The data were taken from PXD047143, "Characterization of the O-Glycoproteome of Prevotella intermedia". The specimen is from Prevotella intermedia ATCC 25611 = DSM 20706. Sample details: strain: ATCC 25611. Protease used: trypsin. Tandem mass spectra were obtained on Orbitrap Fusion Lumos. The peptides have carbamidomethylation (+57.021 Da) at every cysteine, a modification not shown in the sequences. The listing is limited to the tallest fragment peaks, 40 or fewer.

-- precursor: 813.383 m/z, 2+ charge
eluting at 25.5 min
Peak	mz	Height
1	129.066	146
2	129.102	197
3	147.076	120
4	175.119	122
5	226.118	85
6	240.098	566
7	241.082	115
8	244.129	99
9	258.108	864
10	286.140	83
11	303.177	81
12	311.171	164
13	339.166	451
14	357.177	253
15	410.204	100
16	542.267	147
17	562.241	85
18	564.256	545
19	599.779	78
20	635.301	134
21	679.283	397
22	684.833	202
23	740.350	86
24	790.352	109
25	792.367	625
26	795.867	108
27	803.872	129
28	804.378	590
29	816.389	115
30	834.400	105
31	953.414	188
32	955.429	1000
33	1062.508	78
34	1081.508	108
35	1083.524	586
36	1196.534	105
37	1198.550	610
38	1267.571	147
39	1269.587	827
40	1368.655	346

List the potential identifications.
1. EQVADKYLDCTQR	99%

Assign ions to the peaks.
175.119 -> y1+; 240.098 -> b2-H2O+; 241.082 -> b2-NH3+; 244.129 -> internal DK; 258.108 -> b2+; 286.140 -> internal VAD; 303.177 -> y2+; 339.166 -> b3-H2O+; 357.177 -> b3+; 410.204 -> b4-H2O+; 542.267 -> y8++; 564.256 -> y4+; 599.779 -> y9++; 635.301 -> y10++; 679.283 -> y5+; 684.833 -> y11++; 740.350 -> y12-NH3++; 792.367 -> y6+; 804.378 -> prec-H2O++; 816.389 -> b7-H2O+; 834.400 -> b7+; 955.429 -> y7+; 1062.508 -> b9+; 1083.524 -> y8+; 1198.550 -> y9+; 1269.587 -> y10+; 1368.655 -> y11+

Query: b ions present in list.
b2, b3, b7 and b9.

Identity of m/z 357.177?
Identity of m/z 357.177: b3+ - the first 3 residues (EQV), charge 1+.